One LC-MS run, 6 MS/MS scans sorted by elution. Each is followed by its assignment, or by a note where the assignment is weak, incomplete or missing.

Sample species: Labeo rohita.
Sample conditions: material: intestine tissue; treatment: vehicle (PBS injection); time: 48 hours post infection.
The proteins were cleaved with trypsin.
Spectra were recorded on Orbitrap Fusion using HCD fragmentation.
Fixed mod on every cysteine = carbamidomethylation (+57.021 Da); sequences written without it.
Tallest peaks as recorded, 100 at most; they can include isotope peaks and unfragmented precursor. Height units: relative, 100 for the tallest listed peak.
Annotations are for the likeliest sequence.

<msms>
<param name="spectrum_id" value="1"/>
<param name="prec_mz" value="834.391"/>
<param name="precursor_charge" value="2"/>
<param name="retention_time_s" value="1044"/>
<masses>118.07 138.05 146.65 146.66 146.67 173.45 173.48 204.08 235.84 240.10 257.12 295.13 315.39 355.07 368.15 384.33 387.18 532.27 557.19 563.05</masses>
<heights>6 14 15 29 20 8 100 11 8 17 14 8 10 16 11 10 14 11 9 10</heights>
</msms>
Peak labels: 532.27 (y4) | 240.10 (b2 +[-17.0265]-QQ) | 368.15 (b3 +Q) | 387.18 (y3-NH3)
Peptide: [-17.0265]-QQQQQQQQQQQEK (65%)

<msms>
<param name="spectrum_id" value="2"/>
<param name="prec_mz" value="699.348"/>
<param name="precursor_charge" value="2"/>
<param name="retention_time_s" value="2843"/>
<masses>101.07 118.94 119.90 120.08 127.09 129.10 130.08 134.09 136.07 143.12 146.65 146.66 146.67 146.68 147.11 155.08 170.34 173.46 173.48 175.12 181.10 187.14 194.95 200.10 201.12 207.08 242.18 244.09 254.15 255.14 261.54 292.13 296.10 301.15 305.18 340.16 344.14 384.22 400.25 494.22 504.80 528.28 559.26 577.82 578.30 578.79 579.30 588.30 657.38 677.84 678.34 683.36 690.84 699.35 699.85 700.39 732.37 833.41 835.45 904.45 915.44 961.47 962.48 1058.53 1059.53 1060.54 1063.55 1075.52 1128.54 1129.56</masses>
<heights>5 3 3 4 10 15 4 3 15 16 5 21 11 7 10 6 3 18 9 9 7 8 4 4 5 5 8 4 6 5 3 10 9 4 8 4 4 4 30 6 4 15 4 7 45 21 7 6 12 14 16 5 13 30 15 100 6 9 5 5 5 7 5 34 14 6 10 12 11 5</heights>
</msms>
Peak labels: 175.12 (y1 +R) | 528.28 (y6) | 732.37 (y8 +GF) | 833.41 (y9 +T) | 904.45 (y10 +A) | 961.47 (y11 +G) | 1058.53 (y12 +P) | 578.30 (y13^2 +P) | 340.16 (b5) | 690.84 (p-NH3^2) | 200.10 (GAA internal) | 120.08 (imm F) | 578.79 (y13^2+i) | 579.30 (y13^2+2i) | 962.48 (y11+i) | 1059.53 (y12+i) | 1060.54 (y12+2i)
Peptide: GGAGPPGATGFPGAAGR (98%)

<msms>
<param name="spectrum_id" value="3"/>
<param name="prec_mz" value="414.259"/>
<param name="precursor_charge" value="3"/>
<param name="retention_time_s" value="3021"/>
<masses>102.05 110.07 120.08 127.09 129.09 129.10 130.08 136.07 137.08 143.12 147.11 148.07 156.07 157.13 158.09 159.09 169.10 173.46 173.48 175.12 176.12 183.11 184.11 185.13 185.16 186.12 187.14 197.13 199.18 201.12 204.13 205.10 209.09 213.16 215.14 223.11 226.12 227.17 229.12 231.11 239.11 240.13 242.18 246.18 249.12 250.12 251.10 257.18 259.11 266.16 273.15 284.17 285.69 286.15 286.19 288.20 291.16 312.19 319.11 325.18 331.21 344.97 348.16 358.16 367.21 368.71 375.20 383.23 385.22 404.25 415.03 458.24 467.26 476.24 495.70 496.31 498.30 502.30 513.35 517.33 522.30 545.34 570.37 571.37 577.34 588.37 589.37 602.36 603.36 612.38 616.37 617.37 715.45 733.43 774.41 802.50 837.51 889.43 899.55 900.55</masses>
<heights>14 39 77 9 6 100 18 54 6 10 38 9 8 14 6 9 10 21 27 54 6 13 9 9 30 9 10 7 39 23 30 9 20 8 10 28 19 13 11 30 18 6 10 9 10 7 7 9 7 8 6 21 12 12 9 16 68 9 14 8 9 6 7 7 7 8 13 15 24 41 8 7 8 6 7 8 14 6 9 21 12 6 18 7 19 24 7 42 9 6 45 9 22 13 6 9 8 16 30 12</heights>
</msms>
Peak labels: 147.11 (y1 +K) | 187.14 (y3^2 +LL) | 616.37 (y5 +QD) | 715.45 (y6 +V) | 899.55 (y8 +AL) | 129.10 (y1-H2O) | 130.08 (y1-NH3) | 242.18 (y2-H2O) | 325.18 (b3-NH3) | 186.12 (a2) | 617.37 (y5+i) | 900.55 (y8+i)
Peptide: NVKALVQDLLK (75%)

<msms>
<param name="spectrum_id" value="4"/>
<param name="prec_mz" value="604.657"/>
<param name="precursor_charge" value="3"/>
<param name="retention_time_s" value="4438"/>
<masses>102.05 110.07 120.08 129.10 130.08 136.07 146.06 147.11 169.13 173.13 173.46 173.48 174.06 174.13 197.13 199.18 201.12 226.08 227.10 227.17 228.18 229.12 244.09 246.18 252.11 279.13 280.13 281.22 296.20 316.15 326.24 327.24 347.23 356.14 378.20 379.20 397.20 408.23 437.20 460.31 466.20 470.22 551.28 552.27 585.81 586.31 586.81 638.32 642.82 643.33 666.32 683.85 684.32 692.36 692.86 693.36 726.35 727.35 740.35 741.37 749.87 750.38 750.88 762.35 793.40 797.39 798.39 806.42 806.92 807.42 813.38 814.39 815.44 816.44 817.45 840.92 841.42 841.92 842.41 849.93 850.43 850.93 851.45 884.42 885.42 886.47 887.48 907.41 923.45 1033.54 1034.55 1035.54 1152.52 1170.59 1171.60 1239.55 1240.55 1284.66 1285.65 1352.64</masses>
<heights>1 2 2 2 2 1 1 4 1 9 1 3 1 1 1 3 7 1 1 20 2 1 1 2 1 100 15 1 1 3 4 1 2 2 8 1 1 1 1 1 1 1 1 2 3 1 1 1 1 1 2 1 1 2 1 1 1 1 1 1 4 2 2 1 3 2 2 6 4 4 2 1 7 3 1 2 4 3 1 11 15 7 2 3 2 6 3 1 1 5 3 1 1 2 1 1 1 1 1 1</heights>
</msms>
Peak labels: 147.11 (y1 +K) | 246.18 (y2 +V) | 347.23 (y3 +T) | 460.31 (y4 +L) | 815.44 (y7 +PEE) | 408.23 (y7^2) | 886.47 (y8 +A) | 1033.54 (y9 +F) | 585.81 (y10^2 +H) | 642.82 (y11^2 +N) | 692.36 (y12^2 +V) | 749.87 (y13^2 +D) | 806.42 (y14^2 +L) | 849.93 (y15^2 +S) | 201.12 (b2 +IS) | 1352.64 (b12) | 129.10 (y1-H2O) | 130.08 (y1-NH3) | 683.85 (y12-NH3^2) | 741.37 (y13-NH3^2) | 840.92 (y15-H2O^2) | 841.42 (y15-NH3^2) | 296.20 (b3-H2O) | 173.13 (a2) | 316.15 (SLD internal) | 356.14 (PEE internal) | 466.20 (DVNH internal) | 102.05 (imm E) | 110.07 (imm H) | 120.08 (imm F) | 586.31 (y10^2+i) | 586.81 (y10^2+2i) | 643.33 (y11^2+i) | 692.86 (y12^2+i) | 693.36 (y12^2+2i) | 750.38 (y13^2+i) | 750.88 (y13^2+2i) | 806.92 (y14^2+i) | 807.42 (y14^2+2i) | 816.44 (y7+i) | 817.45 (y7+2i) | 841.92 (y15-NH3^2+i) | 850.43 (y15^2+i) | 850.93 (y15^2+2i) | 887.48 (y8+i) | 1034.55 (y9+i) | 1035.54 (y9+2i)
Peptide: ISLDVNHFAPEELTVK (99%)

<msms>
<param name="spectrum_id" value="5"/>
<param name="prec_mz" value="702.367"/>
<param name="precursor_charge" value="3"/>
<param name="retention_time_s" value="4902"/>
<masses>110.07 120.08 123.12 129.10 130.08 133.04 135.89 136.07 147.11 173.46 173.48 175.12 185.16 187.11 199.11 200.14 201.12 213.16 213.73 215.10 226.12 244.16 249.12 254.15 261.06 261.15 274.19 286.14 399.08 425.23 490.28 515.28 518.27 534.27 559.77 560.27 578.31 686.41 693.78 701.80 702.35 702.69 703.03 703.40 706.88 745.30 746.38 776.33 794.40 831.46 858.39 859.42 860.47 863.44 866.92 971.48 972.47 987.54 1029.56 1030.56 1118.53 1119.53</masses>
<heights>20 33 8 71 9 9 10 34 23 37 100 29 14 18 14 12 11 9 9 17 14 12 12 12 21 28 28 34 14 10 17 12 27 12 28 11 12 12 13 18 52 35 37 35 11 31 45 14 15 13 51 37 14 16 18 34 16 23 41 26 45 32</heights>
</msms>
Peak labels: 147.11 (y1 +K) | 261.15 (y2 +N) | 534.27 (y4 +CI) | 1118.53 (y9) | 559.77 (y9^2) | 794.40 (y13^2) | 518.27 (b5) | 746.38 (b7 +LD) | 987.54 (b9 +LK) | 129.10 (y1-H2O) | 130.08 (y1-NH3) | 971.48 (b17-NH3^2) | 254.15 (a3) | 490.28 (a5) | 110.07 (imm H) | 133.04 (imm C(cam)) | 560.27 (y9^2+i) | 1119.53 (y9+i)
Peptide: [-17.0265]-QGIVHLDLKPENIMCINK (90%)

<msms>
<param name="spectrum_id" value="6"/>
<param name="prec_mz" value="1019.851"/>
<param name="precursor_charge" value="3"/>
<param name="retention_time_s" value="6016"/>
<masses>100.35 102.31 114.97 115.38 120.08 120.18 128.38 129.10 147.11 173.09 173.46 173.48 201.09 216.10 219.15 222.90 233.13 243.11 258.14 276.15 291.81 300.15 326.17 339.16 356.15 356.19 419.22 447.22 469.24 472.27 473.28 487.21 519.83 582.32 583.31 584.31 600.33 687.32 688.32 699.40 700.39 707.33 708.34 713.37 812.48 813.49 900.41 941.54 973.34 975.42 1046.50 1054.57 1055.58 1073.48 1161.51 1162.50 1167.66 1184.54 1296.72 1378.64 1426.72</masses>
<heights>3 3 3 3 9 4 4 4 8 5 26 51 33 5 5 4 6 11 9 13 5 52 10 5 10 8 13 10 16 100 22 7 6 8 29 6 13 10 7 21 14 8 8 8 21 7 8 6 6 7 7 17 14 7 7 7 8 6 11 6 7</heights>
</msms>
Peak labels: 147.11 (y1 +K) | 276.15 (y2 +E) | 472.27 (y4 +PV) | 600.33 (y5 +Q) | 699.40 (y6 +V) | 812.48 (y7 +L) | 1167.66 (y10 +LNQ) | 1296.72 (y11 +E) | 201.09 (b2 +AE) | 300.15 (b3 +V) | 447.22 (b4 +F) | 707.33 (b6 +PY) | 129.10 (y1-H2O) | 258.14 (y2-H2O) | 582.32 (y5-H2O) | 583.31 (y5-NH3) | 173.09 (a2) | 419.22 (a4) | 216.10 (TN internal) | 243.11 (NQ internal) | 326.17 (PVE internal) | 487.21 (PYPE internal) | 120.08 (imm F) | 473.28 (y4+i) | 584.31 (y5-NH3+i) | 813.49 (y7+i)
Peptide: AEVFPYPEITNEELEELNQLVQPVEK (90%)